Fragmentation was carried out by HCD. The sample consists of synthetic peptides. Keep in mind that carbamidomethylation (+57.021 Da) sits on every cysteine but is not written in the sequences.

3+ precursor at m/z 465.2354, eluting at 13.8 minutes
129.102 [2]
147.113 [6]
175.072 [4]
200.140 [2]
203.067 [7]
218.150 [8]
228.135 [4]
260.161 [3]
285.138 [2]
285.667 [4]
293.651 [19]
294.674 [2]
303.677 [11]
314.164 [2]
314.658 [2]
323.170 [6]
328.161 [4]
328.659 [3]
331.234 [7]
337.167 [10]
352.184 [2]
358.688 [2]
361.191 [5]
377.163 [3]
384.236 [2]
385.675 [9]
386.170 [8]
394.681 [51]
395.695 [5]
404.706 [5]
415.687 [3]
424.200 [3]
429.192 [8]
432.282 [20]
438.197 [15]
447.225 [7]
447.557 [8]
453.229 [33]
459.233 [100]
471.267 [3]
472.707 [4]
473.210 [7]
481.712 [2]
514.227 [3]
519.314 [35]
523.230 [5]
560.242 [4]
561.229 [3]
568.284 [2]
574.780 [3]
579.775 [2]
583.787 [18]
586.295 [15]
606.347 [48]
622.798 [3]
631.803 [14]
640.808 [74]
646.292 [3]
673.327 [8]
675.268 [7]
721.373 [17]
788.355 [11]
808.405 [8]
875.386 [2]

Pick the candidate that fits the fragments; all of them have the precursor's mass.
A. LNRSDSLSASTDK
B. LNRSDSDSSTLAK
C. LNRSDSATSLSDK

(B)
b and y ions matched: 14 for A, 26 for B and 14 for C.

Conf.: secure, 99%
Assignments:
129.102,y1-H2O
147.113,y1
175.072,internal-SS
200.140,a2
203.067,internal-SD
218.150,y2
228.135,b2
260.161,y5^2
285.138,b5-NH3^2
293.651,b5^2
294.674,y6-H2O^2
303.677,y6^2
328.161,b6-H2O^2
331.234,y3
337.167,b6^2
352.184,y7-H2O^2
361.191,y7^2
384.236,b3
385.675,b7-H2O^2
386.170,b7-NH3^2
394.681,b7^2
404.706,y8^2
429.192,b8-H2O^2
432.282,y4
438.197,b8^2
459.233,parent-H2O^3
471.267,b4
472.707,b9-H2O^2
473.210,internal-NRSD
481.712,b9^2
519.314,y5
523.230,b10-H2O^2
568.284,b5-H2O
574.780,y11-H2O^2
579.775,b11-H2O^2
583.787,y11^2
586.295,b5
606.347,y6
631.803,y12-H2O^2
640.808,y12^2
673.327,b6
721.373,y7
788.355,b7
808.405,y8
875.386,b8